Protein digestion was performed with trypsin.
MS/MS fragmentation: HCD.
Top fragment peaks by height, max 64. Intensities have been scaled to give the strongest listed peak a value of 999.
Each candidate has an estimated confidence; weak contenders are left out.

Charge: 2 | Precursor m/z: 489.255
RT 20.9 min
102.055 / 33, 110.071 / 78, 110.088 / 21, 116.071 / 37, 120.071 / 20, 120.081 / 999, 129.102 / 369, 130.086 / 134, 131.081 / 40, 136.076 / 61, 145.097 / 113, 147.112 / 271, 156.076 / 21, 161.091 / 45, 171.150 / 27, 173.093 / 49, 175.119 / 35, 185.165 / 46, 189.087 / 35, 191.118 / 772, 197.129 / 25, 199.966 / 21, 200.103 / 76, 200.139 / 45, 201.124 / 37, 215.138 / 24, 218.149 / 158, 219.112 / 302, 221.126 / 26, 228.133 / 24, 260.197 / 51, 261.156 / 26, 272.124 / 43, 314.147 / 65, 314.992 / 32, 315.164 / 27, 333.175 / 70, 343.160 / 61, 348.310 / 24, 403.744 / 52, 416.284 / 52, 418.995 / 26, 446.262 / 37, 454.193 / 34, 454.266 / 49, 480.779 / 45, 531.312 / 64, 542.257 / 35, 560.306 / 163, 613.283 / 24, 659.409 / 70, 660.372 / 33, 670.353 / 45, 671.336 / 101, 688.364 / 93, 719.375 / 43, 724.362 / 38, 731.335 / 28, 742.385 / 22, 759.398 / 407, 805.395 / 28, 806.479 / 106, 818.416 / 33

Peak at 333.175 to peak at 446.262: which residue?
A difference of 113.087 is observed; it matches leucine or isoleucine (L/I), residue mass 113.084.

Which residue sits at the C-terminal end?
It is lysine (K).

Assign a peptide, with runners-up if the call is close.
#1 AFAQNLDAK: near certain, 99%

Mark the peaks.
y1 = 147.112 | y2 = 218.149 | y3 = 333.175 | y4 = 446.262 | y5 = 560.306 | y6 = 688.364 | y7 = 759.398 | b2 = 219.112 | y1-H2O = 129.102 | y1-NH3 = 130.086 | y2-H2O = 200.139 | y2-NH3 = 201.124 | y3-H2O = 315.164 | y6-H2O = 670.353 | y6-NH3 = 671.336 | a2 = 191.118 | internal-AQ = 200.103 | internal-NL = 228.133 | internal-AQN = 314.147 | internal-NLD = 343.160 | F immonium = 120.081